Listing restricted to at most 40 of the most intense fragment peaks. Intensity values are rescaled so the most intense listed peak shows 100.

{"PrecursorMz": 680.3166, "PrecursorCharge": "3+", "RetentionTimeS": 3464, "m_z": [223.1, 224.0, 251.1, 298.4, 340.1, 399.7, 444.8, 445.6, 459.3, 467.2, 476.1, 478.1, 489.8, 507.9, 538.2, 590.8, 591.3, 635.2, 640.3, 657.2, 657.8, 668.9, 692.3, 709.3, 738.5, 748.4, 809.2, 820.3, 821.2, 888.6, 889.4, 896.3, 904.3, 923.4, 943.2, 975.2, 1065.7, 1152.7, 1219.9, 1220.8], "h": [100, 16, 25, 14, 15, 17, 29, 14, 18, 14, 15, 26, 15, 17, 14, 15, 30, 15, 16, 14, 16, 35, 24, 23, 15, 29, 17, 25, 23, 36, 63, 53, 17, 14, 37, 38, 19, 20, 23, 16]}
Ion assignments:
y4: 476.1
y5: 591.3
y8: 888.6
y8++: 444.8
y9: 975.2
y12++: 692.3
b2: 251.1
b5: 657.2
b6: 820.3
b15++: 889.4
b5-NH3: 640.3
a2: 223.1
b7++ or y4-NH3: 459.3
First choice: SYYDKYPFSPLSDDVSR (0.99)
Precursor mass error: -2.0 ppm
Matched intensity: 44%
Bond coverage: 8 of 16
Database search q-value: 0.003
Order not fixed by the main ion series: S1-Y2, Y3-K5, P7-F8, P10-S12, D14-V15, S16-R17

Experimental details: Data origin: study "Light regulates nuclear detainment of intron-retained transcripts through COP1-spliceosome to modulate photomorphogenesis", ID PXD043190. The origin of the sample is Arabidopsis thaliana. Sample conditions: genotype: DCS5 overexpression (YFP tag); treatment: immunoprecipitation bait DCS5 (YFP tag). Proteins were cut into peptides with trypsin. Instrument and fragmentation method: Orbitrap Fusion, HCD. Fragment m/z values are accurate only to about 0.5.